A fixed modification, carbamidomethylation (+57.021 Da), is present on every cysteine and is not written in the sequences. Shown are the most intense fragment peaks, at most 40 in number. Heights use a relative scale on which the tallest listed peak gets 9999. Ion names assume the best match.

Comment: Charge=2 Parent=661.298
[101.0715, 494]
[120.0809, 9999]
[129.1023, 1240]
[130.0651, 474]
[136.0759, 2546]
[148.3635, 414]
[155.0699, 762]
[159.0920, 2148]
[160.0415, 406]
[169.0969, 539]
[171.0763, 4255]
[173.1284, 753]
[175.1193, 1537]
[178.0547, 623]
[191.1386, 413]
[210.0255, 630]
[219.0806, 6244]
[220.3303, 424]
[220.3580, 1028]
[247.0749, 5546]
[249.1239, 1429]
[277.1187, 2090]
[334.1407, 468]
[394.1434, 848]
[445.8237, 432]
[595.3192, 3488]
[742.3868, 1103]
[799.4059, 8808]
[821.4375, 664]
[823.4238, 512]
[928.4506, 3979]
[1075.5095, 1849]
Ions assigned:
m/z 120.08: immonium F
m/z 136.08: immonium Y
m/z 175.12: y1
m/z 219.08: a2
m/z 247.07: b2
m/z 249.12: int. FE-CO
m/z 277.12: int. FE
m/z 334.14: int. FEG
m/z 394.14: b3
m/z 595.32: y5
m/z 742.39: y6
m/z 799.41: y7
m/z 928.45: y8
m/z 1075.51: y9
Hits:
1. DMFEGFGYLSR | 99%
PTMs: none
Molecular formula: C60H84N14O18S
Calculated mass: 1320.5809 Da
Bond coverage: 6 of 10
Neutral mass: 1320.581 Da

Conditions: Digestion: trypsin. Spectra from Orbitrap Fusion. Charge deconvolution was applied to those fragments whose charge was readable.